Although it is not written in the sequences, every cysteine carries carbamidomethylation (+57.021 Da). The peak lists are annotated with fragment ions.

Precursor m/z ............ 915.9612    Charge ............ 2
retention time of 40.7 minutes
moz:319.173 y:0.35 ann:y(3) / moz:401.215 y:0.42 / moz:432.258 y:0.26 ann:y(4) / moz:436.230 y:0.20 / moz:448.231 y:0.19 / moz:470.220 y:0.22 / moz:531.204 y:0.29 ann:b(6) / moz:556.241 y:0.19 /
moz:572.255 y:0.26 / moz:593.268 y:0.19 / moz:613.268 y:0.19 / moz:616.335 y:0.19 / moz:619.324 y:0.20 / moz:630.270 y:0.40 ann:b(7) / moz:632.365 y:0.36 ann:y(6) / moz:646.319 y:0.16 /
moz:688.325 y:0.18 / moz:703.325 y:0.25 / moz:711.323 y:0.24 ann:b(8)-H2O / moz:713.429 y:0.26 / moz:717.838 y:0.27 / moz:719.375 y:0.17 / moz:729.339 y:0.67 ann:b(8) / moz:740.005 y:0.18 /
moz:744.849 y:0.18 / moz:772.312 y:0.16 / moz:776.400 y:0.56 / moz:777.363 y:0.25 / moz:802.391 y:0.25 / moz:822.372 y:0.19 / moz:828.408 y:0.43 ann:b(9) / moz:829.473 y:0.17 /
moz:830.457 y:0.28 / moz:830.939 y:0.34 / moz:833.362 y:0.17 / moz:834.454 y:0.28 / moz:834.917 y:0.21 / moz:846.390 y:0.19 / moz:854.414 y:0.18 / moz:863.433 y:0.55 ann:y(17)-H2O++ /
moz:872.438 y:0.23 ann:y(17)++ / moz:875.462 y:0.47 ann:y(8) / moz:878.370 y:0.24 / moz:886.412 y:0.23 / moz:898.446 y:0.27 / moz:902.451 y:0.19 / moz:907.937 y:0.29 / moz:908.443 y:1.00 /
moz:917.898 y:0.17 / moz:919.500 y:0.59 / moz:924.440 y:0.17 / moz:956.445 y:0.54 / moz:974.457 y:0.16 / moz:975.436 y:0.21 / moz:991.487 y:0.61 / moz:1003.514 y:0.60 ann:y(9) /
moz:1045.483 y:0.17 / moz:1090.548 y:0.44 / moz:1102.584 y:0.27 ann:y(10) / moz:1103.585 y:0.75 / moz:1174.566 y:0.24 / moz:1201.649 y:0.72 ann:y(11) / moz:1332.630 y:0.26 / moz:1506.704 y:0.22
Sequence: SPGSSDVVVQNESLLSGR
Confidence in the match: 99%
Also possible: -
Molecular formula: C75H127N23O30 | Bonds covered: 9 of 17 | Neutral mass: 1829.908 Da
Probably co-isolated: QVVGFDLVDDESKPER [z=2] - y(3) = 401.215 | b(6) = 646.319 | y(8) = 975.436 | y(13) = 1506.704

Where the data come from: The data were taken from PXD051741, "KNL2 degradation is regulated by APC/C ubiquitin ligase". Derived from Arabidopsis thaliana. Sample details: extract: IgG bead affinity purification, in-gel tryptic digest. Proteins were cut into peptides with trypsin. For these measurements the instrument was maXis.